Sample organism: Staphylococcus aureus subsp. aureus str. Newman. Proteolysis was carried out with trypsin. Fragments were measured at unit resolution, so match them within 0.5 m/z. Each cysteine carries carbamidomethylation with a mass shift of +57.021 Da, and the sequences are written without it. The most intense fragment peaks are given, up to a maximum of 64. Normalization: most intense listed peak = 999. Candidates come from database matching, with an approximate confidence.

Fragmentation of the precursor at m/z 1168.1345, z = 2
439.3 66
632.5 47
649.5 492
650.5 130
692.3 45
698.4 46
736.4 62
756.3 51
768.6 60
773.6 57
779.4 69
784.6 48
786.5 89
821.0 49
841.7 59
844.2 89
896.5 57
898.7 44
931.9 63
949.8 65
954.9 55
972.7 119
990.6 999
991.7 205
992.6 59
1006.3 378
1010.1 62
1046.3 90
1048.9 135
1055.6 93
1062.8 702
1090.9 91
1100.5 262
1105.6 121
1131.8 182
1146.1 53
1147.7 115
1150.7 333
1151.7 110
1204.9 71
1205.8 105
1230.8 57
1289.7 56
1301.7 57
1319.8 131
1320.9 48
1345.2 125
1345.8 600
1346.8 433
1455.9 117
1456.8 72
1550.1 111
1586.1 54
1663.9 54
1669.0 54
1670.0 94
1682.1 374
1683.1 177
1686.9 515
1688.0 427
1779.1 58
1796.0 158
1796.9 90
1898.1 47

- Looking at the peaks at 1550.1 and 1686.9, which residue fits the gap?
  A difference of 136.8 is observed; it matches histidine (H), residue mass 137.1.

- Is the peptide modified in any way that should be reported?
  Yes, namely a heavy SILAC label on K9 and a heavy SILAC label on K21.

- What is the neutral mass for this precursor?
  The value is 2334.254 Da, the product of (m/z − 1.00728) and 2.

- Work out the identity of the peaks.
  y4 439.3; y6-17 632.5; y6 649.5; y6 M+1 650.5; y7-18 768.6; y7 786.5; y15^2 841.7; b15^2 844.2; y16^2 898.7; y9-18 972.7; y9 990.6; y9 M+1 991.7; b18^2 1006.3; y19-18^2 1046.3; b19^2 1062.8; y10 1105.6; b10 1131.8; y11 1204.9; b11 1230.8; y12-18 1301.7; y12 1319.8; y12 M+1 1320.9; b12 1345.8; b12 M+1 1346.8; y13 1455.9; y13 M+1 1456.8; b14 1550.1; y15-18 1663.9; b15-18 1669.0; b15-17 1670.0; y15 1682.1; y15 M+1 1683.1; b15 1686.9; b15 M+1 1688.0; y16-17 1779.1; y16 1796.0; y16 M+1 1796.9

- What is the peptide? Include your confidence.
  ILEAINPEK[Label:13C(6)15N(2)]DVDGFHPINIGK[Label:13C(6)15N(2)]
Reliability: confident

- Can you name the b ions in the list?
  b10, b11, b12, b14, b15, b18 and b19.